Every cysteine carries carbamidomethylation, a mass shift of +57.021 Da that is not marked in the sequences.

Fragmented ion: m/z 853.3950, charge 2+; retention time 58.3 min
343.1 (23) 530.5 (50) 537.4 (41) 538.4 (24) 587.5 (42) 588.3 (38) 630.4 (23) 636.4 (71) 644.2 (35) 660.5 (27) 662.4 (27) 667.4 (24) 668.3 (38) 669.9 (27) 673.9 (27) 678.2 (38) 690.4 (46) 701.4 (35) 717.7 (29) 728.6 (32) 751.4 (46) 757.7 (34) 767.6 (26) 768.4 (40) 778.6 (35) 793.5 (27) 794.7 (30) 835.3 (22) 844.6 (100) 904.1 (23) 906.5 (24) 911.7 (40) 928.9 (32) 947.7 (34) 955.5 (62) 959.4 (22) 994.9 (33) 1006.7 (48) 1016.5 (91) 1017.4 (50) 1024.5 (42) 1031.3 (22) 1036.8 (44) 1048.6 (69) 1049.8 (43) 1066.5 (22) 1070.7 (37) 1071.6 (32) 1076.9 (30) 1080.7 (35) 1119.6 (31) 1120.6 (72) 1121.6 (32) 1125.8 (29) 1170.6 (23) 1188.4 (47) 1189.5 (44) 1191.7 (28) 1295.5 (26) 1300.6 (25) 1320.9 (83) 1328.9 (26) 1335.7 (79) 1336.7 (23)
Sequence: GLSIFGDHQDVMACR - high, 99%
Modified residues: only the fixed ones
Formula: C71H112N22O23S2
Calculated monoisotopic mass: 1704.7712 Da
Precursor mass error: +2.5 ppm
Bonds covered: 7 of 14
Order not fixed by the main ion series: G1-L2, S3-I4, F5-D7, H8-Q9, A13-R15
Fragment annotation:
m/z 844.6: precursor-H2O++
m/z 1016.5: y8
m/z 1335.7: y11
m/z 636.4: y5
m/z 955.5: b9
m/z 1017.4: y8 isotope
m/z 690.4: b7
m/z 751.4: y6
m/z 537.4: y4
m/z 768.4: y13++
m/z 668.3: y11++
m/z 1070.7: b10
m/z 662.4: a7
m/z 1300.6: b12
m/z 1170.6: y10-H2O
m/z 1336.7: y11 isotope

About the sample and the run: The sample is from Cutibacterium granulosum DSM 20700. The digest was prepared with trypsin. Spectra were acquired by CID fragmentation; the instrument was Orbitrap Fusion Lumos. Low-resolution MS/MS; allow 0.5 m/z on fragment masses.